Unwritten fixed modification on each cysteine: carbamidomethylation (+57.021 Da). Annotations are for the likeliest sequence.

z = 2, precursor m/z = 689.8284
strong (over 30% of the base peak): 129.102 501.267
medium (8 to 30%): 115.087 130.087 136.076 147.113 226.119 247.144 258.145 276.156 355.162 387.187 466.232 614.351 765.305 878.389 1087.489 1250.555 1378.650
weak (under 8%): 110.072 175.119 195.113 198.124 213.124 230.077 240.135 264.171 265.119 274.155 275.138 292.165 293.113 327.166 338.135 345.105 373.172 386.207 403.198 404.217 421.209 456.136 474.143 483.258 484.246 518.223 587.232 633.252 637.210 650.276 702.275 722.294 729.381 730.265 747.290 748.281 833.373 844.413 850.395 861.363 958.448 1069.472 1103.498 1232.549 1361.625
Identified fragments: y1+ +K = 147.113; y2+ +E = 276.156; y3+ +Q = 404.217; y4+ +P = 501.267; y5+ +I = 614.351; y6+ +D = 729.381; y7+ +D = 844.413; y8+ +N = 958.448; y9+ +E = 1087.489; y10+ +Y = 1250.555; b2+ +KY = 292.165; b3+ +E = 421.209; b5+ +ND = 650.276; b6+ +D = 765.305; b7+ +I = 878.389; b9+ +PQ = 1103.498; b10+ +E = 1232.549; y1-H2O+ = 129.102; y1-NH3+ = 130.087; y2-H2O+ = 258.145; y3-H2O+ = 386.207; y3-NH3+ = 387.187; y4-H2O+ = 483.258; y4-NH3+ = 484.246; y9-H2O+ = 1069.472; b2-H2O+ = 274.155; b2-NH3+ = 275.138; b3-H2O+ = 403.198; b4-NH3+ = 518.223; b5-NH3+ = 633.252; b6-H2O+ = 747.290; b6-NH3+ = 748.281; b7-NH3+ = 861.363; a2+ = 264.171; a7+ = 850.395; prec+ = 1378.650; PQ-CO internal = 198.124; PQ internal = 226.119; ND internal = 230.077; YE-CO internal = 265.119; YE internal = 293.113; NDD internal = 345.105; PQE internal = 355.162; Y immonium = 136.076
First choice: KYENDDIPQEK (very high, 99%)
Precursor error: +0.7 ppm
Intensity explained: 86%
Cleavages seen: 10 of 10
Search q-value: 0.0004
Precursor neutral mass: 1377.642 Da
Order not fixed by the main ion series: none

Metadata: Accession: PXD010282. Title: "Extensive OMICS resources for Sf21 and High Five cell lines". The study covers Spodoptera frugiperda and Trichoplusia ni. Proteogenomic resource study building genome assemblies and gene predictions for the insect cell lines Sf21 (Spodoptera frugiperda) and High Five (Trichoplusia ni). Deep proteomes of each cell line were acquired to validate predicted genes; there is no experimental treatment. Conditions of this sample: strain: Sf21; material: cells; extract: tryptic peptides, high pH reversed-phase prefractionated; method: MaxQuant Andromeda peak list, HCD FTMS. The peptides come from proteins digested with trypsin. Charge deconvolution was applied to those fragments whose charge was readable.